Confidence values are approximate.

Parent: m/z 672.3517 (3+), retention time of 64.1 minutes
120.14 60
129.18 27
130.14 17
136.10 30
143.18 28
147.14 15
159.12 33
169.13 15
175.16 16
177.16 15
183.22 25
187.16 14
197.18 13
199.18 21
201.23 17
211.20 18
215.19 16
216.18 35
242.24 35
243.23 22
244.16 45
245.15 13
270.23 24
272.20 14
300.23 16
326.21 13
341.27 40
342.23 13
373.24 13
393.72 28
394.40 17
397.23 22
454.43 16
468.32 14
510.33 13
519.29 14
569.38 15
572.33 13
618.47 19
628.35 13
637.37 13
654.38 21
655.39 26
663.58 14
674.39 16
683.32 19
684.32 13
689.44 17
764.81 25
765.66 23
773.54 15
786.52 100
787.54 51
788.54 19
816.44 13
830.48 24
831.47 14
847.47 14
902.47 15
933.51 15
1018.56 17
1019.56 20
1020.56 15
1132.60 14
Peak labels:
147.14: y1 +K
519.29: y5
618.47: y6 +V
689.44: y7 +A
786.52: y8 +P
393.72: y8++
270.23: b2 +(cam)-LV
341.27: b3 +A
454.43: b4 +I
569.38: b5 +D
683.32: b6 +N
830.48: b7 +F
129.18: y1-H2O
373.24: y4-NH3
143.18: a1
242.24: a2
120.14: immonium F
787.54: y8 13C
831.47: b7 13C
Suggested sequence: (cam)-LVAIDNFGNDLPAVEAATK
P(correct): 75%
Measured neutral mass: 2014.033 Da

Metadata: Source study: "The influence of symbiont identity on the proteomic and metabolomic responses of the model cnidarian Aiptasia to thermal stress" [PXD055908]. The sample was sourced from Exaiptasia diaphana. Digestion protease: trypsin. Recorded with HCD fragmentation (instrument: Orbitrap Fusion Lumos). Expect fragment mass errors of up to 0.5 m/z.